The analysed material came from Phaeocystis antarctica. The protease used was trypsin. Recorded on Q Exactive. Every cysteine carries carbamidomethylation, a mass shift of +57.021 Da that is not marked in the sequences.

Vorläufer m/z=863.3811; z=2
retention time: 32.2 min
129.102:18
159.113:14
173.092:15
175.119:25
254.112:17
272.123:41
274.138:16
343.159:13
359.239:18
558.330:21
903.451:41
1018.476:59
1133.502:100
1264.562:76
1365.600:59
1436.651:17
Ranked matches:
#1 TSTATMDDSEEAQAIR | confident, 99%
PTMs: none; Calculated mass: 1724.7523 Da; Bond coverage: 7 of 15; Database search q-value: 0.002; From protein: fructose-bisphosphatase (PANT1444_LOCUS8396, A0A7S0HLS7); Protein's organism: Phaeocystis antarctica; Precursor neutral mass: 1724.748 Da; Specificity: one end was not made by the enzyme
Ions assigned:
| m/z | ion |
|---|---|
| 175.119 | y1 |
| 359.239 | y3 |
| 558.330 | y5 |
| 903.451 | y8 |
| 1018.476 | y9 |
| 1133.502 | y10 |
| 1365.600 | y12 |
| 272.123 | b3-H2O |
| 343.159 | b4-H2O |
| 173.092 | TA internal |
| 274.138 | TAT internal |